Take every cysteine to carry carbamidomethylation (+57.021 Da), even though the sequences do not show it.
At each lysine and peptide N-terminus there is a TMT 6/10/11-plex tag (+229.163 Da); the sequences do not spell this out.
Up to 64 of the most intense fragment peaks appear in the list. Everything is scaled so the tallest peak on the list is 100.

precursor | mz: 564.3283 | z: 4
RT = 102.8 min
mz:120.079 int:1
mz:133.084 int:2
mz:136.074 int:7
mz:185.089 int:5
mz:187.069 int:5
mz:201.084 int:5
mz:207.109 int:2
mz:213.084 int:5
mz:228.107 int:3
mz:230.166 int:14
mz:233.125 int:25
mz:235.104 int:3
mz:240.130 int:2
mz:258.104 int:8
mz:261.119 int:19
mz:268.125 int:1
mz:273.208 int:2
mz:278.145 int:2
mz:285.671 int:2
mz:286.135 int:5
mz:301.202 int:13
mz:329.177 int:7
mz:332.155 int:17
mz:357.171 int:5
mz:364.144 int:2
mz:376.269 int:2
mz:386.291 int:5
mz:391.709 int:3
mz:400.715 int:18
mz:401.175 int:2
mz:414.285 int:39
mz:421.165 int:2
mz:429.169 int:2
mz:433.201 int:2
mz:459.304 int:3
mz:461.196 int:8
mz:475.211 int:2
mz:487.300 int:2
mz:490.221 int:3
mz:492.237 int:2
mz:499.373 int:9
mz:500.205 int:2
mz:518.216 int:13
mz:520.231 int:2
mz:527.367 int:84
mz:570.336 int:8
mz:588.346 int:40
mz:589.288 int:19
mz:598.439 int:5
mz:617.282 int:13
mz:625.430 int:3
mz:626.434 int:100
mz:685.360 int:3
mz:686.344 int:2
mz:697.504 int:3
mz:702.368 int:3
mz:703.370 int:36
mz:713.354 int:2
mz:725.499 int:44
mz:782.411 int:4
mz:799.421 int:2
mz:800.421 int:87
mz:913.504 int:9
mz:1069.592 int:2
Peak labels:
  136.074 imm Y
  185.089 int(PD-CO)
  187.069 int(EG)
  201.084 int(AE)
  207.109 int(YA-CO)
  213.084 int(PD)
  230.166 intact tag
  233.125 int(PY-CO)
  235.104 int(YA)
  258.104 int(AEG)
  261.119 int(PY)
  268.125 int(EGV-H2O)
  273.208 a1
  285.671 y3-H2O^2
  286.135 int(EGV)
  301.202 b1
  332.155 int(PYA)
  357.171 int(AEGV)
  364.144 int(YAE)
  376.269 y1
  386.291 a2
  391.709 y5-H2O^2
  400.715 y5^2
  414.285 b2
  421.165 int(YAEG)
  459.304 y2
  461.196 int(PYAE)
  499.373 a3
  518.216 int(PYAEG)
  527.367 b3
  570.336 y3-H2O
  588.346 y3
  598.439 a4
  617.282 int(PYAEGV)
  626.434 b4
  685.360 y4-H2O
  686.344 y4-NH3
  697.504 a5
  703.370 y4
  725.499 b5
  782.411 y5-H2O
  800.421 y5
  913.504 y6
  1069.592 y8
Assignment: ALIVVPYAEGVIPDET[-18.0106]K
P(correct): 0.80
Not ruled out: ALIVVPYAEGVIPDE[-18.0106]TK (prob. 0.05)
Source protein: Serine and arginine-rich splicing factor 11 (Srsf11, E9Q6E5)
Residues: 132-148
Organism: Mus musculus
Neutral mass: 2253.284 Da

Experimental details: Biological source: Mus musculus. Conditions of this sample: run type: fraction series; material: striatum; mixed conditions: vehicle + L-dopa and sitagliptin + L-dopa; fraction: fraction 05. Digest: trypsin. Instrument and fragmentation method: Orbitrap Exploris 240, HCD.